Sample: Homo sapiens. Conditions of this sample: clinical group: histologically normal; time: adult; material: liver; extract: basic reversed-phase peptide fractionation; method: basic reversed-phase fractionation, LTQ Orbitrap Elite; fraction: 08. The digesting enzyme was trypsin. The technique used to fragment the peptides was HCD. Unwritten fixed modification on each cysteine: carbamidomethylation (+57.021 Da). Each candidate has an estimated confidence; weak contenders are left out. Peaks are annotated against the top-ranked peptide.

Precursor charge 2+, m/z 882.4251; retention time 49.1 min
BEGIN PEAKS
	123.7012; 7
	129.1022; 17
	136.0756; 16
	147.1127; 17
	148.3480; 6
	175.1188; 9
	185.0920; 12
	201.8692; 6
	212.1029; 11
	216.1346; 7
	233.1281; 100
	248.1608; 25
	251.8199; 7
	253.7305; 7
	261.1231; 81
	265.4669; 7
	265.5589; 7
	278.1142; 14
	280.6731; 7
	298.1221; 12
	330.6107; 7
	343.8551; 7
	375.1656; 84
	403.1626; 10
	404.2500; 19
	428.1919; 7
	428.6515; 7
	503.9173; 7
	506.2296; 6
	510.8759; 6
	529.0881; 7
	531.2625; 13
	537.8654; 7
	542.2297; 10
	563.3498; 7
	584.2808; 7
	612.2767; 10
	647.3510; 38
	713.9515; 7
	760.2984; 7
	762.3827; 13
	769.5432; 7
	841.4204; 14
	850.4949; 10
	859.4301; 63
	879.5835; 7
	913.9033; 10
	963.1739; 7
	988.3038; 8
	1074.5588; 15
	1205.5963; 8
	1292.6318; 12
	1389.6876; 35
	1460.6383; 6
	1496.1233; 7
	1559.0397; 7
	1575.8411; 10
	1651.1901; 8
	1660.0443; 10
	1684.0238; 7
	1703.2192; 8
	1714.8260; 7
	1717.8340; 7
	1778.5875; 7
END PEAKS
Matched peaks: 147.1127 (y1+), 248.1608 (y2+), 404.2500 (y4+), 647.3510 (y6+), 762.3827 (y7+), 859.4301 (y8+), 1074.5588 (y10+), 1205.5963 (y11+), 1292.6318 (y12+), 1389.6876 (y13+), 261.1231 (b2+), 375.1656 (b3+), 129.1022 (y1-H2O+), 841.4204 (y8-H2O+), 542.2297 (b5-NH3+), 760.2984 (b7-NH3+), 233.1281 (a2+), 185.0920 (int(PS)), 212.1029 (int(NP)), 216.1346 (int(SK)), 278.1142 (int(YN)), 403.1626 (int(PSMS)), 531.2625 (int(PSMSK)), 612.2767 (int(PDGWGV)), 136.0756 (imm. Y)
Rank 1: PYNPSMSKPDGWGVTK, secure, 99%
Calculated monoisotopic mass: 1762.8349 Da; Backbone bonds with an ion: 11 of 15; From protein: Betaine--homocysteine S-methyltransferase 1 (BHMT, Q93088); Protein positions: 362-377; Taxon: Homo sapiens; Precursor neutral mass: 1762.836 Da